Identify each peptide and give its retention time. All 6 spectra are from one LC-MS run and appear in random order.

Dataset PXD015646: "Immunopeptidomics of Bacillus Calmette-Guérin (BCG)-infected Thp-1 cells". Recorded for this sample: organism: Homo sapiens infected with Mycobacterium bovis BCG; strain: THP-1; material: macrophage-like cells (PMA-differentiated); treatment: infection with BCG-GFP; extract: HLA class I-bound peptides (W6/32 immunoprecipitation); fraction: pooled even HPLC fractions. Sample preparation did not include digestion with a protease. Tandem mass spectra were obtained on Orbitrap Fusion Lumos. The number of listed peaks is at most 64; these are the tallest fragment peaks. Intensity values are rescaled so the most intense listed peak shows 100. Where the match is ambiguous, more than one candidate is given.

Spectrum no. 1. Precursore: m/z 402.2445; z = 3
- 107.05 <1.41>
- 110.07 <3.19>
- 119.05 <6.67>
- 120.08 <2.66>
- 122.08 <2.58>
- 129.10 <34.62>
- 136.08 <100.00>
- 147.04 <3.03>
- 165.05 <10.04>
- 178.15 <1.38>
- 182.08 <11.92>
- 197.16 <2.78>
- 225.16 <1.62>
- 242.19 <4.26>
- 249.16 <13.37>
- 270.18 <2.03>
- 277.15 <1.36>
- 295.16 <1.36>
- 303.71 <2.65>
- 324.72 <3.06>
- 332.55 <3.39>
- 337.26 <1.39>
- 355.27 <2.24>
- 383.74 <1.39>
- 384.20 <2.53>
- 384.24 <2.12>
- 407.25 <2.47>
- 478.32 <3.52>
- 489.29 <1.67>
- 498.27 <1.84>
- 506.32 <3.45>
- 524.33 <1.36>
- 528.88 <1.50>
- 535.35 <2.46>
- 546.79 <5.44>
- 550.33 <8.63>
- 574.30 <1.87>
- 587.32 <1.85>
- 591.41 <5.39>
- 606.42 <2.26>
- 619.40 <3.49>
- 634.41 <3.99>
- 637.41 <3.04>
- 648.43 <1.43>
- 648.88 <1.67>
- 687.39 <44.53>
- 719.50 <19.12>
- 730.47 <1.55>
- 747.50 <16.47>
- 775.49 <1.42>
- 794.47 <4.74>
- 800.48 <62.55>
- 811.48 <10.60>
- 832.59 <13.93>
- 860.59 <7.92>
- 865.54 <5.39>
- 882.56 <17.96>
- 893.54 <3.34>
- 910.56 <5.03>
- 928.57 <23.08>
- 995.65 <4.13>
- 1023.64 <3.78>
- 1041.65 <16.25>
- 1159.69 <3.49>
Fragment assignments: 110.07 immonium H, 136.08 immonium Y, 182.08 y1, 242.19 int LK, 249.16 a2, 277.15 b2, 295.16 y2, 355.27 int LKL, 407.25 int LHR, 506.32 int LHRV, 535.35 int KLHR, 550.33 y4, 687.39 y5, 794.47 b6-NH3, 800.48 y6, 882.56 a7, 893.54 b7-NH3, 910.56 b7, 928.57 y7, 995.65 a8, 1023.64 b8, 1041.65 y8
Suggested sequence: YLKLHRVIY
Match confidence: 99%
Other candidates: -
tR = 40.3 min

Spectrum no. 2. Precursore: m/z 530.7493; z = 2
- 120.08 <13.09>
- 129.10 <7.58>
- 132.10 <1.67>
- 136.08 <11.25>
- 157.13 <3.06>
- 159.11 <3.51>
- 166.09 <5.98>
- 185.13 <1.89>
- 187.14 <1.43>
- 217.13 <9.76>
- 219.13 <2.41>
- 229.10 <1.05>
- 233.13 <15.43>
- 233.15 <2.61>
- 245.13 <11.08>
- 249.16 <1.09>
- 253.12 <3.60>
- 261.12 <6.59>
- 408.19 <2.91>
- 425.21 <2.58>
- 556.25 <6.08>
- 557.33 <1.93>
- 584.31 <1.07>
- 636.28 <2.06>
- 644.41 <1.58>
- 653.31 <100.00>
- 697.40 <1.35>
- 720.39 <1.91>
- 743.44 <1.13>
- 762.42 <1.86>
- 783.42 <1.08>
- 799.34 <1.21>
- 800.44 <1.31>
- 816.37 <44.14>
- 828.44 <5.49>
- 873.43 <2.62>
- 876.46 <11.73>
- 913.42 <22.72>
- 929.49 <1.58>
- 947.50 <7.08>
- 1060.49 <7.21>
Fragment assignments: 120.08 immonium F, 136.08 immonium Y, 217.13 a2, 229.10 int PM, 233.13 int PY-CO, 245.13 b2, 261.12 int PY, 408.19 b3, 425.21 y3, 556.25 y4, 636.28 b5, 653.31 y5, 799.34 b6, 816.37 y6, 913.42 y7, 1060.49 prec
Suggested sequence: FPYPMYSR
Match confidence: 99%
Other candidates: -
tR = 57.3 min

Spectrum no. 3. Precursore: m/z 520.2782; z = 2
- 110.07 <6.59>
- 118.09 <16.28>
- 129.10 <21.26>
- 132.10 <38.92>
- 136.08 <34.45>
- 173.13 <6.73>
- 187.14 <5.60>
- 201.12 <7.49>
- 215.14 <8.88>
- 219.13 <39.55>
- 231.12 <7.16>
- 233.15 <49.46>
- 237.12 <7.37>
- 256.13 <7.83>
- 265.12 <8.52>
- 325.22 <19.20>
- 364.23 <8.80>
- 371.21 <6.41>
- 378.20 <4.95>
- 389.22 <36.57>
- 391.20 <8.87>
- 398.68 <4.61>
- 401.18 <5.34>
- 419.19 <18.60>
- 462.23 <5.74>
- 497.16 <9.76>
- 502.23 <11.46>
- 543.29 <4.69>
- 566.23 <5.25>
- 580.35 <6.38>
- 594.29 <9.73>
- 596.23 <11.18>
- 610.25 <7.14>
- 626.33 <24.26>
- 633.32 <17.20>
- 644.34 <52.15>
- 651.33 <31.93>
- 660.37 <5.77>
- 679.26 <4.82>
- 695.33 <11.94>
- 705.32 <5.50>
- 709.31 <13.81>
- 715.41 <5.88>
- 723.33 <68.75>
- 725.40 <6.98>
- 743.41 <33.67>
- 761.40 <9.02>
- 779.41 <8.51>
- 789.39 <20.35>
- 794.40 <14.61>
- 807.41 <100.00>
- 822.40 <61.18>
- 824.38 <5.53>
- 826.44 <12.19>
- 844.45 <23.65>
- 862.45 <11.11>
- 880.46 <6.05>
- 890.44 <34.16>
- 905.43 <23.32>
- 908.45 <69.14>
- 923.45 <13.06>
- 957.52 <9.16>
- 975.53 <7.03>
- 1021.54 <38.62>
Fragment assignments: 132.10 y1, 136.08 immonium Y, 215.14 y2-H2O, 233.15 y2, 237.12 int TY-CO, 256.13 int PGT, 265.12 int TY, 325.22 b3-CH4SO, 371.21 b3-H2O, 378.20 y3-H2O, 389.22 b3, 419.19 int PGTY, 543.29 b5, 580.35 b6-CH4SO, 626.33 b6-H2O, 633.32 y6-H2O, 644.34 b6, 651.33 y6, 743.41 b7-CH4SO, 779.41 a7, 789.39 b7-H2O, 807.41 b7, 844.45 b8-CH4SO, 880.46 a8, 890.44 b8-H2O, 908.45 b8
Suggested sequence: KLM(ox)PGTYTL
Match confidence: 99%
Other candidates: -
tR = 49.5 min

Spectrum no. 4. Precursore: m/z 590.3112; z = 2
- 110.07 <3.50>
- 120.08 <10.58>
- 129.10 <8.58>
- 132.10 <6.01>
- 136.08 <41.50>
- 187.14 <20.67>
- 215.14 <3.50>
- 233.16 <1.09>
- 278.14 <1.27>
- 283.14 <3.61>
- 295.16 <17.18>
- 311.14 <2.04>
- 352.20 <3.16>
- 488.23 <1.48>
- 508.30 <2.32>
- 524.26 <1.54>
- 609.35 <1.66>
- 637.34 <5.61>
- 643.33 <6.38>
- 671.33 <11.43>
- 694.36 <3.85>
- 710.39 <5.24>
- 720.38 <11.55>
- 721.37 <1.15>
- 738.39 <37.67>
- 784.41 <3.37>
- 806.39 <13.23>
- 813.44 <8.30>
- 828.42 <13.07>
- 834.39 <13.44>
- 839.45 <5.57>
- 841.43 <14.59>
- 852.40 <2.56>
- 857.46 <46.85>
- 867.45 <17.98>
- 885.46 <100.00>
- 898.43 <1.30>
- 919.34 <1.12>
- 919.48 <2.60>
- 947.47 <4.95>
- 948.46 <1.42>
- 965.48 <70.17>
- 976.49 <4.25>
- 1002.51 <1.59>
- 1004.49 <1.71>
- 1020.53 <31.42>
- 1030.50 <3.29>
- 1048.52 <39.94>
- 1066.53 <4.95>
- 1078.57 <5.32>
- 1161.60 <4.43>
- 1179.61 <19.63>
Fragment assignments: 110.07 immonium H, 120.08 immonium F, 132.10 y1, 136.08 immonium Y, 187.14 a2, 215.14 b2, 283.14 int FY-CO, 295.16 y2, 311.14 int FY, 352.20 b3, 508.30 b4, 524.26 int HRET, 609.35 a5, 637.34 b5, 710.39 a6, 720.38 b6-H2O, 738.39 b6, 828.42 y6, 857.46 a7, 867.45 b7-H2O, 885.46 b7, 947.47 y7-H2O, 948.46 y7-NH3, 965.48 y7, 1020.53 a8, 1048.52 b8, 1078.57 y8, 1179.61 prec
Suggested sequence: TLHRETFYL
Match confidence: 99%
Other candidates: -
tR = 47.5 min

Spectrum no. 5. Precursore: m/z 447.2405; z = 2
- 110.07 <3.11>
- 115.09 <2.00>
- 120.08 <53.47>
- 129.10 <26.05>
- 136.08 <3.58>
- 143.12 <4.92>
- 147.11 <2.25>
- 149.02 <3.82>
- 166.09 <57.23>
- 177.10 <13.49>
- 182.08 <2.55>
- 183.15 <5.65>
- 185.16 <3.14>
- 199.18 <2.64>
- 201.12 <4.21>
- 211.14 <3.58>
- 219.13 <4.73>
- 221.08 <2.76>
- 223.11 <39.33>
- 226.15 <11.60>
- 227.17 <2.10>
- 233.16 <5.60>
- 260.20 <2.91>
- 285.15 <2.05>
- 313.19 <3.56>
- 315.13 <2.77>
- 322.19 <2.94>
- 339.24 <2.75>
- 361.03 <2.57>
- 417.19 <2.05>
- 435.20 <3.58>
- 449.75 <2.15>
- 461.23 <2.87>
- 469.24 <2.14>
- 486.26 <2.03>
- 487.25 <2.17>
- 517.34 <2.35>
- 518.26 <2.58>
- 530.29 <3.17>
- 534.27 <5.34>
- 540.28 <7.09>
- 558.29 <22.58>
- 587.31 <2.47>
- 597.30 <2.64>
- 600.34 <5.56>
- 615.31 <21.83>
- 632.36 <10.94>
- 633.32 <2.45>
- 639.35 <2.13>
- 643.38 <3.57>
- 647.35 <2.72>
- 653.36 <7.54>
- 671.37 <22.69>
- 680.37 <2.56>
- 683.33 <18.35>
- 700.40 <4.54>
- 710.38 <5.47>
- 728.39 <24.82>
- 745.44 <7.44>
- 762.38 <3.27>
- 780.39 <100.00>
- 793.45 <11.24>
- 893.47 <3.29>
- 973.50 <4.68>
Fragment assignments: 120.08 immonium F, 166.09 y1, 183.15 a2, 211.14 b2, 223.11 y2, 226.15 int PK, 313.19 int PKS, 339.24 b3, 487.25 int PKSSS, 558.29 int PKSSSA, 600.34 b6, 643.38 a7, 653.36 b7-H2O, 671.37 b7, 683.33 y7, 700.40 a8, 710.38 b8-H2O, 728.39 b8, 762.38 y8-H2O, 780.39 y8, 893.47 prec
Suggested sequence: LPKSSSAGF
Match confidence: 99%
Other candidates: -
tR = 36.8 min

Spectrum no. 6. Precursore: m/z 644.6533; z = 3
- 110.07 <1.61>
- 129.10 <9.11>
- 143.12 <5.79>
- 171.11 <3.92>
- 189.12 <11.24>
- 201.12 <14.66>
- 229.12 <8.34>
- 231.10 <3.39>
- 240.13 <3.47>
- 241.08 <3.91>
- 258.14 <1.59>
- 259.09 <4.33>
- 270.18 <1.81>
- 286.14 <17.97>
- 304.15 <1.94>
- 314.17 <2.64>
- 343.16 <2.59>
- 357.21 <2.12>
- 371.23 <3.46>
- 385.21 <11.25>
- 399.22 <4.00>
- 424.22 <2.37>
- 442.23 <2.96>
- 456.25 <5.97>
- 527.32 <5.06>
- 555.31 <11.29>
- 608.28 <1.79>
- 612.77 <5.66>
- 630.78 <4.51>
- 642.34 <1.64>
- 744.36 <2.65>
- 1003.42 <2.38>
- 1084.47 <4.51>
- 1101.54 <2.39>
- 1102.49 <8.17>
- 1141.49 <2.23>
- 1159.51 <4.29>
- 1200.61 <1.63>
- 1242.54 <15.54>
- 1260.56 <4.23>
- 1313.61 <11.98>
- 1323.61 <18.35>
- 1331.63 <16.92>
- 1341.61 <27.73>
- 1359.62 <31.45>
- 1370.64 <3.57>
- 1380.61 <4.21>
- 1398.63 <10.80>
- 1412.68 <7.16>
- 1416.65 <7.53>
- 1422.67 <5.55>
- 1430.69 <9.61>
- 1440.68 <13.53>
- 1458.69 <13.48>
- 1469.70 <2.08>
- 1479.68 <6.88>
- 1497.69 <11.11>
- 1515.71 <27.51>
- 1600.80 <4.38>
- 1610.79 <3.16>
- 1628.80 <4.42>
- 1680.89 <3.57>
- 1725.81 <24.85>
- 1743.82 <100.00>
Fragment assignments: 171.11 y2-H2O, 189.12 y2, 201.12 int TV, 229.12 int ID, 231.10 a2, 240.13 int KE-H2O, 241.08 b2-H2O, 258.14 int KE, 259.09 b2, 270.18 int VGI, 286.14 y3-H2O, 304.15 y3, 357.21 int VGTV, 385.21 int VGID, 399.22 y4-H2O, 456.25 y5-H2O, 555.31 y6-H2O, 630.78 b11^2+, 642.34 y13-H2O^2+, 1003.42 b8, 1084.47 b9-H2O, 1102.49 b9, 1141.49 b10-H2O, 1159.51 b10, 1242.54 b11-H2O, 1260.56 b11, 1331.63 a12, 1341.61 b12-H2O, 1359.62 b12, 1430.69 a13, 1440.68 b13-H2O, 1458.69 b13, 1497.69 b14-H2O, 1515.71 b14, 1600.80 a15, 1610.79 b15-H2O, 1628.80 b15, 1725.81 b16-H2O, 1743.82 b16
Suggested sequence: EEEDKKEDVGTVVGIDLG
Match confidence: 99%
Other candidates: -
tR = 65.9 min